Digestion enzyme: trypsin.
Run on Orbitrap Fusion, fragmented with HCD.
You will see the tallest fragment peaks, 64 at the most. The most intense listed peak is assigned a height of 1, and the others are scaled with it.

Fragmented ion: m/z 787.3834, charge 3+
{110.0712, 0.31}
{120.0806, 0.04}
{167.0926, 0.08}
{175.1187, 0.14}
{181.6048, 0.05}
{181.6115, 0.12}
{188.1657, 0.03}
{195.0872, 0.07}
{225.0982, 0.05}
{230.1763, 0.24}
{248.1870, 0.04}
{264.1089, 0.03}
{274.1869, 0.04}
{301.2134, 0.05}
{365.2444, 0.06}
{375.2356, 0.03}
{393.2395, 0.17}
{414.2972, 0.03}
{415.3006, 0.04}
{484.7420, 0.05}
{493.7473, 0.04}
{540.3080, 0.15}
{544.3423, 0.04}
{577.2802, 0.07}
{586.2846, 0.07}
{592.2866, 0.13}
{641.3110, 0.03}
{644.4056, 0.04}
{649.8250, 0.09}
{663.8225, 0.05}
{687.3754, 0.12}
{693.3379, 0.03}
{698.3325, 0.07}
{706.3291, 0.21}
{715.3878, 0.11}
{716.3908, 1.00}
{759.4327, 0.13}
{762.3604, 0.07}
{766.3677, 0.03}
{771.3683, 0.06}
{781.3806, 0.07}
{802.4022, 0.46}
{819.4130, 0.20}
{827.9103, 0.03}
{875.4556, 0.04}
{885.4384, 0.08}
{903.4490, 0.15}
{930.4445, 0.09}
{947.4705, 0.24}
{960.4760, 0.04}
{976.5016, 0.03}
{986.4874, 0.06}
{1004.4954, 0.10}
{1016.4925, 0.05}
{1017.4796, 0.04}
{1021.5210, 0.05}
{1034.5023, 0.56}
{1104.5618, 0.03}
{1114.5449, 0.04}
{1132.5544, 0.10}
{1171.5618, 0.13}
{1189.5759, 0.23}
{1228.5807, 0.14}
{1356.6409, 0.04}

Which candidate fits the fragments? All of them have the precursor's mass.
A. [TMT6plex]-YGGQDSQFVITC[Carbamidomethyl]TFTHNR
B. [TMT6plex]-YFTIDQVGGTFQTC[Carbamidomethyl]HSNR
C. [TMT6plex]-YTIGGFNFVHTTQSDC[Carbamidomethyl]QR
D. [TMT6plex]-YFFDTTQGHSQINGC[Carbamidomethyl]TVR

It's D: [TMT6plex]-YFFDTTQGHSQINGC[Carbamidomethyl]TVR. The counts of b and y ions that match are 4 for A, 3 for B, 2 for C and 23 for D.

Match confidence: very strong
Fragment assignments: 110.0712: imm(H), 120.0806: imm(F), 167.0926: int GH-CO, 175.1187: y1, 195.0872: int GH, 225.0982: int HS, 274.1869: y2, 365.2444: a1, 375.2356: y3, 393.2395: b1, 540.3080: b2, 577.2802: y10-H2O(2+), 586.2846: y10(2+), 592.2866: y5, 663.8225: b9(2+), 687.3754: b3, 698.3325: b10-H2O(2+), 706.3291: y6, 762.3604: b11-H2O(2+), 771.3683: b11(2+), 781.3806: p-H2O(3+), 802.4022: b4, 819.4130: y7, 827.9103: b12(2+), 875.4556: a5, 885.4384: b5-H2O, 903.4490: b5, 930.4445: y8-NH3, 947.4705: y8, 976.5016: a6, 986.4874: b6-H2O, 1004.4954: b6, 1016.4925: y9-H2O, 1017.4796: y9-NH3, 1034.5023: y9, 1104.5618: a7, 1114.5449: b7-H2O, 1132.5544: b7, 1171.5618: y10, 1189.5759: b8, 1228.5807: y11, 1356.6409: y12